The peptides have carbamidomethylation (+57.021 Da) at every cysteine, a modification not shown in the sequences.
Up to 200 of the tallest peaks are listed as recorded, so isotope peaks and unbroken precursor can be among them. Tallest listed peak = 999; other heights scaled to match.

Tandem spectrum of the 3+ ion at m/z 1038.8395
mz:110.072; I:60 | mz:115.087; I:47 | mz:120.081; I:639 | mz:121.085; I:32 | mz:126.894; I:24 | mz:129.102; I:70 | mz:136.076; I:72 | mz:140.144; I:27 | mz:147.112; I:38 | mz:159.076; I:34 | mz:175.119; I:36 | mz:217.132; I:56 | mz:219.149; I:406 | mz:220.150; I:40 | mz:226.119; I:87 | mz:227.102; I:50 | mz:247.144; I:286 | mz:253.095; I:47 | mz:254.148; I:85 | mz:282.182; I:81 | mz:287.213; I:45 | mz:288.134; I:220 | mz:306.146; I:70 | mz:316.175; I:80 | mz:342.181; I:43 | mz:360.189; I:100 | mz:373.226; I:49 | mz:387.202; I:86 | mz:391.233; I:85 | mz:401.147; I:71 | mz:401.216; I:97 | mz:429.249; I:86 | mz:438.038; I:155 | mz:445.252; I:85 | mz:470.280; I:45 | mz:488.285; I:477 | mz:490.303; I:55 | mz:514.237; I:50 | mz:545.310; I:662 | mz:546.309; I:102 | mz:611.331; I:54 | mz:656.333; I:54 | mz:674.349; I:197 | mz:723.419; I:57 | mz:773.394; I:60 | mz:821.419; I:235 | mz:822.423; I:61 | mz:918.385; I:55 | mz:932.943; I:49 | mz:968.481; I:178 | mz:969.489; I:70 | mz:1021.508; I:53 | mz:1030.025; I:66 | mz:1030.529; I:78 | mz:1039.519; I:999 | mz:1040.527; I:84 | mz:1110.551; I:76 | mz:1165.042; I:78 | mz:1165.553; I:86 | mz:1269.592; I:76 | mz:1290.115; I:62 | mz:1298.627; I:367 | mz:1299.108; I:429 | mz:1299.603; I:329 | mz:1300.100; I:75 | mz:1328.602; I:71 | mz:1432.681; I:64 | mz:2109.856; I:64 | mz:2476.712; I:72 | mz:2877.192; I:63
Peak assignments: 147.112 is y1, 391.233 is y3, 488.285 is y4, 545.310 is y5, 674.349 is y6, 821.419 is y7, 968.481 is y8, 1110.551 is y10, 129.102 is y1-H2O, 373.226 is y3-H2O, 656.333 is y6-H2O, 1021.508 is y9-H2O, 342.181 is internal PPF, 120.081 is immonium F, 136.076 is immonium Y, 121.085 is immonium F+i, 546.309 is y5+i, 822.423 is y7+i, 969.489 is y8+i
Peptide matches:
- [Acetyl]-IKQSRPYRLATGSDDNCAAFFEGPPFK | highly likely
Mods: acetylation on the N-terminus
Elemental formula: C139H208N38O42S
Theoretical neutral mass: 3113.5029 Da
Explained intensity: 35%
Bonds covered: 8 of 26
Species: Homo sapiens
Precursor neutral mass: 3113.497 Da

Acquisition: The specimen is from Homo sapiens. Fragmentation: HCD.